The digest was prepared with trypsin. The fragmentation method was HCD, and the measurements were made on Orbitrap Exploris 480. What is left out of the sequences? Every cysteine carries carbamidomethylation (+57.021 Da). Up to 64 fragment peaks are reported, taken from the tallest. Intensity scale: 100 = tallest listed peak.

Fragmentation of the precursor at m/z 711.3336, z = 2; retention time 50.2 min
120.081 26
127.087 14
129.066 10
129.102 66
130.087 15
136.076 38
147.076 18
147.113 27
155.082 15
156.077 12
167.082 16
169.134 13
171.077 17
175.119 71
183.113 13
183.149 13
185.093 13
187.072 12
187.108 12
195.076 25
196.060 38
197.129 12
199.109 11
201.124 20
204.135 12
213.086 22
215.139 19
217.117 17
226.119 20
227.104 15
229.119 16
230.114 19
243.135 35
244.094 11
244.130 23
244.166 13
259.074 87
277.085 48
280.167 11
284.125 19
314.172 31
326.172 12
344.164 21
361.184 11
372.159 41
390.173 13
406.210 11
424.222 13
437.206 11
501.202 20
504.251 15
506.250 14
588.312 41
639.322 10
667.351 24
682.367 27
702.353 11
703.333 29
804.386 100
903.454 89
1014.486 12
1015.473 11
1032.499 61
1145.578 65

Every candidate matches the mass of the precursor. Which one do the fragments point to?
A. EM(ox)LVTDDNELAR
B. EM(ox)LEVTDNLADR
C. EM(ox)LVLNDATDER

Answer: B

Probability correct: 99%
Explained peaks: 175.119 y1, 183.113 int VT-H2O, 187.072 int AD, 201.124 int VT, 213.086 b2-CH4SO, 215.139 int LE-CO, 229.119 int EV, 243.135 int LE, 259.074 b2-H2O, 277.085 b2, 326.172 b3-CH4SO, 361.184 y3, 372.159 b3-H2O, 390.173 b3, 501.202 b4-H2O, 588.312 y5, 703.333 y6, 804.386 y7, 903.454 y8, 1014.486 y9-H2O, 1015.473 y9-NH3, 1032.499 y9, 1145.578 y10